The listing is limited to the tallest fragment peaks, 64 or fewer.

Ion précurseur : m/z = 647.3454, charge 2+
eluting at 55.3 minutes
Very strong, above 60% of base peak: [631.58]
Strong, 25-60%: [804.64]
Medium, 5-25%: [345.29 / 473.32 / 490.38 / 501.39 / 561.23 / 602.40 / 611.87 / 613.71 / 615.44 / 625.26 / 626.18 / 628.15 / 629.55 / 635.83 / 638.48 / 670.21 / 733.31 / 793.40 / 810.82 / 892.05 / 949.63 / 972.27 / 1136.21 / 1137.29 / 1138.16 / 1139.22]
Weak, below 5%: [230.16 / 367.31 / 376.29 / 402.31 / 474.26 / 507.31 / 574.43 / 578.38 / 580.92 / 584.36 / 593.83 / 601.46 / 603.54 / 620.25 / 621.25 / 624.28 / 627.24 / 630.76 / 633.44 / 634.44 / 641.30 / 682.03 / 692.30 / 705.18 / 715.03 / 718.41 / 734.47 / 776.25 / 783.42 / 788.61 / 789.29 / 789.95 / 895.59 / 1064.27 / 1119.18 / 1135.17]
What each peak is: 490.38 y4, 561.23 y5, 692.30 y6, 793.40 y7, 949.63 y9, 345.29 b1, 402.31 b2, 501.39 b3, 602.40 b4, 733.31 b5, 804.64 b6, 376.29 y3-NH3, 584.36 b4-H2O, 574.43 a4, 473.32 a3 or y4-NH3, 638.48 precursor-H2O^2, 603.54 b4 isotope, 734.47 b5 isotope
Candidates:
- (tmt)-DGVTMAPAFR (confident, 99%)
Theoretical neutral mass: 1292.6750 Da
Precursor error: +1.0 ppm
Explained intensity: 32%
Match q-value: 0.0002
From protein: Fibronectin type III and SPRY domain-containing protein 1 (FSD1, Q9BTV5)
Location: 122-131
Species: Homo sapiens
Precursor neutral mass: 1292.676 Da
Stretches of unproven order: P7-R10

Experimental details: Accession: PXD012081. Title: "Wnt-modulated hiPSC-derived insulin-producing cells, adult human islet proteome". Sample origin: Homo sapiens. Experimental condition: run type: fraction series; material: hiPSC-derived pancreatic endocrine cells and adult pancreatic islets (mixed in TMT pool); extract: basic pH reversed-phase peptide fraction. Digestion: trypsin. Mass spectrometer: Orbitrap Fusion. Fragmentation method: CID. The fragment scans are low resolution (about ±0.5 m/z).